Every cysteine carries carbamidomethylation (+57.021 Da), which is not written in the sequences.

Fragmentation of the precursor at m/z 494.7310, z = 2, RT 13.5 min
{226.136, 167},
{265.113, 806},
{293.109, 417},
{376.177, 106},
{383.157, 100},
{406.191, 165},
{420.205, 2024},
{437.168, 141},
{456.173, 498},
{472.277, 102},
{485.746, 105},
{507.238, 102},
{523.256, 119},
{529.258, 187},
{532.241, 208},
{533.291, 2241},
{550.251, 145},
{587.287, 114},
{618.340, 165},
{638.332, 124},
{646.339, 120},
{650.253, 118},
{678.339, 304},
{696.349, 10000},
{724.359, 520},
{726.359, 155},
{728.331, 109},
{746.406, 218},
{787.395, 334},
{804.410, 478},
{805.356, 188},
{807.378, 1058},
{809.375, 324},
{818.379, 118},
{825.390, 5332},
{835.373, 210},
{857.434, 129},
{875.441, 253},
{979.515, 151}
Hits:
1) YEYITGDK	99%
Modifications: none
Formula: C45H65N9O16
Error: -7.6 ppm
Intensity explained: 82%
Backbone bonds with an ion: 4 of 7
Measured neutral mass: 987.447 Da
Order not fixed by the main ion series: T5-K8
Fragment assignments:
| m/z | ion |
|---|---|
| 420.205 | y4 |
| 533.291 | y5 |
| 696.349 | y6 |
| 825.390 | y7 |
| 293.109 | b2 |
| 456.173 | b3 |
| 678.339 | y6-H2O |
| 807.378 | y7-H2O |
| 265.113 | a2 |
| 406.191 | int EYI |
| 507.238 | int EYIT |

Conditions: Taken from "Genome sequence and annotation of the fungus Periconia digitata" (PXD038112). The sample under study is from Periconia digitata. Conditions of this sample: strain: Y3 (CNCM I-4278); material: mycelium. Cleavage enzyme: trypsin. Mass spectrometer: timsTOF Pro.